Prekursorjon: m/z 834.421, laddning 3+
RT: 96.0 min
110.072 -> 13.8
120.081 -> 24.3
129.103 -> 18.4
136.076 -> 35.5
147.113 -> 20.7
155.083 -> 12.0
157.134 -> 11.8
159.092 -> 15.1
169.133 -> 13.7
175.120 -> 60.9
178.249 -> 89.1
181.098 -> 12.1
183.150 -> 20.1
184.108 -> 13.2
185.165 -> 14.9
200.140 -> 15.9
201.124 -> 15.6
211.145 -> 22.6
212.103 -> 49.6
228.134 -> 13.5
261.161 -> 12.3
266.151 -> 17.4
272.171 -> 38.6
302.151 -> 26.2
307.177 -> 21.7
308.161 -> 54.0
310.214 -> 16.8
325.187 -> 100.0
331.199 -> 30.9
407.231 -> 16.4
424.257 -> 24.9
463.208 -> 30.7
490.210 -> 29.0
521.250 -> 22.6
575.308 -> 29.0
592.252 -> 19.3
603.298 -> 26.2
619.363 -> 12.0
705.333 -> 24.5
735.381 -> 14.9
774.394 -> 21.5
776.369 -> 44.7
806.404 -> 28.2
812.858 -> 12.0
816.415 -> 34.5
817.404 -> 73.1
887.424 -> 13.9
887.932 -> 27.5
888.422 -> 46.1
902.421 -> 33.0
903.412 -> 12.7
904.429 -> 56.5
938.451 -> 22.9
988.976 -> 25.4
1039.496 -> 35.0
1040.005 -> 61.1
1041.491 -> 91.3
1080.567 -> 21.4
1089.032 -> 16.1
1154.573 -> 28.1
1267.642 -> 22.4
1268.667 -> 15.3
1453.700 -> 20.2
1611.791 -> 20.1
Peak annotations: 110.072 [imm(H)], 136.076 [imm(Y)], 175.120 [y1], 183.150 [internal PL-CO], 184.108 [a2], 201.124 [internal VT], 211.145 [internal PL], 212.103 [b2], 307.177 [b3-H2O], 308.161 [b3-NH3], 310.214 [internal PLV], 325.187 [b3], 407.231 [b4-NH3], 424.257 [b4], 463.208 [y4], 521.250 [y9++], 592.252 [y5], 705.333 [y6], 776.369 [y7], 806.404 [y15++], 887.932 [y16++], 904.429 [y8], 938.451 [y17++], 988.976 [y18++], 1039.496 [y19++], 1040.005 [y19++ iso1], 1041.491 [y9], 1089.032 [y20++], 1154.573 [y10], 1267.642 [y11], 1453.700 [y13], 1611.791 [y15]
Ranked matches:
1. NPLVTTTYGTGELIHQALEAGC(+57.02)R | high
Molecular formula: C107H173N31O36S; Monoisotopic mass: 2500.2380 Da; Backbone bonds with an ion: 17 of 22; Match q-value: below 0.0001; Observed mass: 2500.241 Da

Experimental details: The sample analysed here came from Moorella thermoacetica ATCC 39073. Experimental condition: strain: ATCC 39073. Protease: trypsin. MS instrument: Orbitrap Fusion Lumos | fragmentation: HCD.